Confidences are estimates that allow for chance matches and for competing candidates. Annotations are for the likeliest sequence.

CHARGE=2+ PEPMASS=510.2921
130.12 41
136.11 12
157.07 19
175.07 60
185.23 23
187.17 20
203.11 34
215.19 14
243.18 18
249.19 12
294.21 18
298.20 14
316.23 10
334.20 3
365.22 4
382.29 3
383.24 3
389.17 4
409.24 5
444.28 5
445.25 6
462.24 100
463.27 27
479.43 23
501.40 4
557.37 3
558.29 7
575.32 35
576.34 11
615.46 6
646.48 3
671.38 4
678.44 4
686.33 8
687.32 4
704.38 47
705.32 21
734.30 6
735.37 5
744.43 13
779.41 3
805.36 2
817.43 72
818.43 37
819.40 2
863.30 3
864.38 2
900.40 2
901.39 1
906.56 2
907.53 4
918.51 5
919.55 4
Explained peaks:
ion	m/z
a2	175.07
b2	203.11
y2	294.21
b3-H2O	298.20
b3	316.23
y3	365.22
y7(2+)	409.24
y4-H2O	444.28
y4	462.24
y4 M+1	463.27
parent-H2O(2+)	501.40
y5-H2O	557.37
y5	575.32
y5 M+1	576.34
y6-H2O	686.33
y6	704.38
y6 M+1	705.32
y7	817.43
y7 M+1	818.43
y8	918.51
y8 M+1	919.55
Possible identities: {"TTLEIPAFK": "99%"}
Elemental formula: C48H78N10O14; Calculated mass: 1018.5699 Da; Matched intensity: 66%; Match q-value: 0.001; Protein match: Apolipoprotein B-100 (apoba, A0A8N7T7N7); Protein positions: 2551-2559; Taxon: Danio rerio; Observed mass: 1018.570 Da; Cleavage: one end was not made by the enzyme; Residues whose order the peaks leave open: F8-K9

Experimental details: Organism(s): Danio rerio. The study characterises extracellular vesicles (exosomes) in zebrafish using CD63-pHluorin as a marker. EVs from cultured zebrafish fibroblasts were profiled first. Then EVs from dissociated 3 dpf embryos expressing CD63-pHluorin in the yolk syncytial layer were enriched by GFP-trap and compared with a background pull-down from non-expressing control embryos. Sample details: material: extracellular vesicles. Digestion was done with trypsin. Note that the data were acquired on LTQ Orbitrap with HCD fragmentation. Fragment tolerance: 0.5 m/z.